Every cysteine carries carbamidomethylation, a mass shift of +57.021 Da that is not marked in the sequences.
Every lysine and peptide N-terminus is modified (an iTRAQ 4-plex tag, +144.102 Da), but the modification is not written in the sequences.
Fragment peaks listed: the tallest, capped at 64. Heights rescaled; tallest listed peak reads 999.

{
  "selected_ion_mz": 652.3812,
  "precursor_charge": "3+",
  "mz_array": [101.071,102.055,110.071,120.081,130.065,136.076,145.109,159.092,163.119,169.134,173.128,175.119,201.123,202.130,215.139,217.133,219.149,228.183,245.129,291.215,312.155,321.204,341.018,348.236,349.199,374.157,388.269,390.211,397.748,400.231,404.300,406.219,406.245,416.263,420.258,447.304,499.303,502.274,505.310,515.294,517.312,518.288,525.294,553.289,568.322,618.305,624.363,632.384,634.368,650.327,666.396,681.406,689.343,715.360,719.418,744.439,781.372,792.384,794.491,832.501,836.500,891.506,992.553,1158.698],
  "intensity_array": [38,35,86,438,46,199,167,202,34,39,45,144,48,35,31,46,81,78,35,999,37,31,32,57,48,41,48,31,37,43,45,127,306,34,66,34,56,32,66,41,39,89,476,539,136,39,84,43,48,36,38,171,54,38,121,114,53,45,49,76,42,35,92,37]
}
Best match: GPTPAILESLISINNK
Probability correct: 90%
Molecular formula: C82[13C]6H151N21[15N]2O26
Calculated monoisotopic mass: 1954.1343 Da
Matched intensity: 31%
Cleavages seen: 9 of 15
Organism: Mus musculus
Neutral mass: 1954.122 Da
Fragment ions: y1+ = 291.215 | y4+ = 632.384 | y5+ = 719.418 | y6+ = 832.501 | b1+ = 202.130 | b3+ = 400.231 | b5+ = 568.322 | b6+ = 681.406 | b7+ = 794.491 | y3-NH3+ = 502.274 | b9-H2O+ = 992.553 | imm. E = 102.055 | intact tag = 145.109

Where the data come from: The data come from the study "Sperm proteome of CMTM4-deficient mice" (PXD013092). The sample originates from Mus musculus. The digestion used trypsin. The instrument used was Q Exactive.